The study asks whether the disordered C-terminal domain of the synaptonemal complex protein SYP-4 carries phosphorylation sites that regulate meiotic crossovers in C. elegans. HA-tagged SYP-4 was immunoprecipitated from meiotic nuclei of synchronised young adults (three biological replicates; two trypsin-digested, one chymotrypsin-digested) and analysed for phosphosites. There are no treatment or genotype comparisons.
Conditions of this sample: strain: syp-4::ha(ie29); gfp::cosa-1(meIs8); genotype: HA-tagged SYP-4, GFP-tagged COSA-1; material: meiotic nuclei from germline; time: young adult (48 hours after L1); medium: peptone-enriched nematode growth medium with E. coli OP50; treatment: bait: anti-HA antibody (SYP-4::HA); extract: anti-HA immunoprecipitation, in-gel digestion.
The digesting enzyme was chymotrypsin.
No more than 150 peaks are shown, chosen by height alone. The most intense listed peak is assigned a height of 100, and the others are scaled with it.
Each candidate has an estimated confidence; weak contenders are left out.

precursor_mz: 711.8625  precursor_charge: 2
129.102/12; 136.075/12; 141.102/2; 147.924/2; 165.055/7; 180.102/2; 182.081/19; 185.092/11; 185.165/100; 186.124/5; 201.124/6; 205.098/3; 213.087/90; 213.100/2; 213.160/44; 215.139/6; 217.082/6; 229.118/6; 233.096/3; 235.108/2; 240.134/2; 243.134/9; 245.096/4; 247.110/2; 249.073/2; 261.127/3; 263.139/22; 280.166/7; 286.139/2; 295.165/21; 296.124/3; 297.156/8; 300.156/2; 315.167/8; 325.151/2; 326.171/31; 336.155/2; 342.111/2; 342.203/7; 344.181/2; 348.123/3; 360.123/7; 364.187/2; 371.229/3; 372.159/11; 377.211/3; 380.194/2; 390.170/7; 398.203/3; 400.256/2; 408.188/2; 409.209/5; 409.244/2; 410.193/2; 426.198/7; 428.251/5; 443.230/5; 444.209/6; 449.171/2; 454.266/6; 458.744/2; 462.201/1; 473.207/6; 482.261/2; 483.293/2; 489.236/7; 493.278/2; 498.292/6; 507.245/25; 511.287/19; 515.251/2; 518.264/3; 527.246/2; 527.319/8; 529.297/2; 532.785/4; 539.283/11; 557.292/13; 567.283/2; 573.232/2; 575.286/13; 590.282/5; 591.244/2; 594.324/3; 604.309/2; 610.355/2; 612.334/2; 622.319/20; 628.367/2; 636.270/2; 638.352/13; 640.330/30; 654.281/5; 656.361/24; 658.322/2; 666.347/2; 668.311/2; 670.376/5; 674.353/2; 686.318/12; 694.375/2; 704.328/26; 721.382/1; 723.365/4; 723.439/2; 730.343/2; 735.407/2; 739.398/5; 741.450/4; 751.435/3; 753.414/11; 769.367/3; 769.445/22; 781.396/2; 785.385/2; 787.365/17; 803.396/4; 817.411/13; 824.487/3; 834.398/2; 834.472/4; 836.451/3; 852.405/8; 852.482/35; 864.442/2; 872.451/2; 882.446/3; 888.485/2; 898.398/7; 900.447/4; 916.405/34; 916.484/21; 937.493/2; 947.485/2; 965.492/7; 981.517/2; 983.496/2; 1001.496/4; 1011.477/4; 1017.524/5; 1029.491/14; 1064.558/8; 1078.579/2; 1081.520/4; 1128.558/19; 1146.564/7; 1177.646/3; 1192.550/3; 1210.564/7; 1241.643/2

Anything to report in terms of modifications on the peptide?
Yes. Present: oxidation on M8.

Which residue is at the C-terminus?
Tyrosine, Y.

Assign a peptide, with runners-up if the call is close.
VLEGKEIM(ox)PDLY (confidence 0.99)

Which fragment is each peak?
136.08 imm Y | 182.08 y1 | 185.17 a2 | 213.16 b2 | 295.17 y2 | 297.16 EGK-H2O internal | 300.16 LEG internal | 315.17 EGK internal | 326.17 PDL internal | 342.20 b3 | 360.12 M(ox)PD internal | 371.23 KEI internal | 372.16 EIM(ox)-H2O internal | 390.17 EIM(ox) internal | 410.19 y3 | 428.25 LEGK internal | 444.21 EGKE internal | 458.74 b8++ | 473.21 IM(ox)PD internal | 489.24 y4-H2O | 507.25 y4 | 518.26 KEIM(ox) internal | 527.32 b5 | 590.28 y5-CH4SO | 628.37 a6 | 636.27 y5-H2O | 638.35 b6-H2O | 654.28 y5 | 656.36 b6 | 741.45 a7 | 751.44 b7-H2O | 769.45 b7 | 852.48 b8-CH4SO | 888.49 a8 | 916.48 b8 | 1017.52 y9-CH4SO | 1064.56 b10-CH4SO | 1081.52 y9 | 1128.56 b10 | 1146.56 y10-CH4SO | 1177.65 b11-CH4SO | 1192.55 y10-H2O | 1210.56 y10 | 1241.64 b11

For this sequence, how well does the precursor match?
The deviation from the calculated m/z of 711.8629 is -0.5 ppm.

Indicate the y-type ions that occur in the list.
y1, y2, y3, y4, y5, y9 and y10.

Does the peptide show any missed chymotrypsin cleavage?
The number of missed sites is 2: after L2 and L11.